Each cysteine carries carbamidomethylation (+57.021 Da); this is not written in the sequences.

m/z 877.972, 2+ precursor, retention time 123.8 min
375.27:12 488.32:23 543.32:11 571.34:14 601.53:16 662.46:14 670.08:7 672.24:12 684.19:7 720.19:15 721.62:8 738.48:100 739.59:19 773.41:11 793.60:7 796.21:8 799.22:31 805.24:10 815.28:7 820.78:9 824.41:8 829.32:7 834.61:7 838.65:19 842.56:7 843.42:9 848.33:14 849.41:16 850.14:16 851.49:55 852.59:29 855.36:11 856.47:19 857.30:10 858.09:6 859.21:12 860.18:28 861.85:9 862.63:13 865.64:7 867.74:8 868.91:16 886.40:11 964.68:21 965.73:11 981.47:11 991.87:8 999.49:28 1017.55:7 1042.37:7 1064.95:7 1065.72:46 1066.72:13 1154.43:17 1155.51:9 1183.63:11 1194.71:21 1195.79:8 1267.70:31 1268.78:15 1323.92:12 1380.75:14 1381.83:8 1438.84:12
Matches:
  GTGTDEETLIHIIVTR 99%
PTMs: none
Molecular formula: C75H127N21O27
Calculated monoisotopic mass: 1753.9210 Da
Explained intensity: 67%
Order not shown by the fragments: G3-T4, V14-R16
Peaks accounted for:
* 738.48 = y6
* 851.49 = y7
* 1065.72 = y9
* 799.22 = y14++
* 1267.70 = b12
* 852.59 = y7 isotope
* 999.49 = b10-H2O
* 488.32 = y4
* 964.68 = y8
* 1194.71 = y10
* 739.59 = y6 isotope
* 1154.43 = b11
* 601.53 = y5
* 849.41 = y15++
* 868.91 = prec-H2O++
* 1268.78 = b12 isotope
* 720.19 = y12++
* 1380.75 = b13
* 662.46 = y11++
* 1066.72 = y9 isotope
* 375.27 = y3
* 1438.84 = y12
* 672.24 = b7-H2O
* 1323.92 = y11
* 543.32 = b6-H2O
* 773.41 = b8-H2O
* 886.40 = b9-H2O
* 965.73 = y8 isotope
* 1155.51 = b11 isotope
* 1195.79 = y10 isotope
* 1381.83 = b13 isotope
* 1017.55 = b10
* 834.61 = y7-NH3

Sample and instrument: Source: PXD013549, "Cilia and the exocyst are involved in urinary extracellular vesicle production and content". The sample under study is from Canis lupus familiaris. Sample conditions: strain: MDCK; material: extracellular vesicles from conditioned medium; medium: MEM with 5% exosome-depleted FBS; extract: ultracentrifugation pellet, tryptic digest. Digestion of the proteins employed trypsin. These spectra were measured on LTQ Orbitrap Elite. Fragment masses are of low resolution, good to about 0.5 m/z.